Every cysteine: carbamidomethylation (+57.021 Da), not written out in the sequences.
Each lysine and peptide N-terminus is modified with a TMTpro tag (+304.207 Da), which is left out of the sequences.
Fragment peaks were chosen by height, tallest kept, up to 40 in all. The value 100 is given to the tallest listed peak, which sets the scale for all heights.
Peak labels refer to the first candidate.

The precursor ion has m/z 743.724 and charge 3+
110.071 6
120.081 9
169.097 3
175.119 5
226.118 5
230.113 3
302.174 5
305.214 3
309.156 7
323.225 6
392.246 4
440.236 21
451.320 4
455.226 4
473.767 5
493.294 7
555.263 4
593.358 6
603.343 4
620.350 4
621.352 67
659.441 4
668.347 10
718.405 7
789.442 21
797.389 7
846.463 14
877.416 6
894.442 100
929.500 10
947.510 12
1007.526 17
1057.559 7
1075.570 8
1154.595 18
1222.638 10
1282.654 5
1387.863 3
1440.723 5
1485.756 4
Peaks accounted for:
- imm H, 110.071
- imm F, 120.081
- internal PA, 169.097
- y(1), 175.119
- internal QP, 226.118
- internal TQ, 230.113
- intact tag, 305.214
- b(1), 392.246
- y(3), 440.236
- internal PAGTQ, 455.226
- b(2), 493.294
- y(4), 555.263
- a(3), 593.358
- b(3)-H2O, 603.343
- b(3), 621.352
- y(5), 668.347
- b(4), 718.405
- b(5), 789.442
- y(6), 797.389
- b(6), 846.463
- y(7)-NH3, 877.416
- y(7), 894.442
- b(7)-H2O, 929.500
- b(7), 947.510
- y(8), 1007.526
- b(8)-H2O, 1057.559
- b(8), 1075.570
- y(9), 1154.595
- b(9), 1222.638
- y(10), 1282.654
- y(12), 1440.723
Proposed peptides:
1. STQPAGTQFLPELDHQR: very strong
Modified residues: only the fixed ones
Backbone bonds with an ion: 15 of 16
Precursor neutral mass: 2228.150 Da
Residues whose order the peaks leave open: H15-Q16

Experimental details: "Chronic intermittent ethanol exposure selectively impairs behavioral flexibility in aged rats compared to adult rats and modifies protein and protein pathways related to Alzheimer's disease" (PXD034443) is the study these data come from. Derived from Rattus norvegicus. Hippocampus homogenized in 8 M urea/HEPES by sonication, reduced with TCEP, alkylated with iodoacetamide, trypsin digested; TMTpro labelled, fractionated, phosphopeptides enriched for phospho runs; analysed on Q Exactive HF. Sample details: material: hippocampus; time: aged (70 weeks old at start); tmt mix: ethanol gavage and water gavage rats; fraction: 21. The protease here was trypsin. Instrument used: Q Exactive HF.